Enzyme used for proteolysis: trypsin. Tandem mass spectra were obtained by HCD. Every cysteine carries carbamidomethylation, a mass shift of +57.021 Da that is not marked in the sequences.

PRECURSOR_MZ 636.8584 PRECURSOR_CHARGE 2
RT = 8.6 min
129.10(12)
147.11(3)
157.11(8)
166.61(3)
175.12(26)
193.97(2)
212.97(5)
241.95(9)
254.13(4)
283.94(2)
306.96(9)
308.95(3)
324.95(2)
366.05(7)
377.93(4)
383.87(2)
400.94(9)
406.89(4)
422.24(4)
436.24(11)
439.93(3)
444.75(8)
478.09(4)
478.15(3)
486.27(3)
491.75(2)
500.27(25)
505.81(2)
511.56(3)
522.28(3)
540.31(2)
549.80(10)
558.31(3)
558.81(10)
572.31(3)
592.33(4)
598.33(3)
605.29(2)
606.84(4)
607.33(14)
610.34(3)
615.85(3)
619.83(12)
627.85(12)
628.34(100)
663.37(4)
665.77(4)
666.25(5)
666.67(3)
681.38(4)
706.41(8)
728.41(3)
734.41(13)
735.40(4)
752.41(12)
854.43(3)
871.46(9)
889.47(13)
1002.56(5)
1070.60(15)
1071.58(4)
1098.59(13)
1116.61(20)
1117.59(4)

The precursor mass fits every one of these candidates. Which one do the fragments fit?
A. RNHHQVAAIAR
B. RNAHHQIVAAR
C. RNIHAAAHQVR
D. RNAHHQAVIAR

Result: C, RNIHAAAHQVR. The number of matched b and y ions is 6 for A, 6 for B, 16 for C and 6 for D.

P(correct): 99%
Labelled peaks: y1-H2O = 157.11; y1 = 175.12; b2-NH3 = 254.13; b8^2 = 436.24; b9-NH3^2 = 491.75; b9^2 = 500.27; y4-NH3 = 522.28; b10^2 = 549.80; y10^2 = 558.81; b5 = 592.33; y5 = 610.34; parent-H2O^2 = 627.85; parent-NH3^2 = 628.34; b6 = 663.37; y6 = 681.38; a7 = 706.41; b7 = 734.41; y7-NH3 = 735.40; y7 = 752.41; b8-NH3 = 854.43; b8 = 871.46; y8 = 889.47; y9 = 1002.56; a10 = 1070.60; b10 = 1098.59; y10 = 1116.61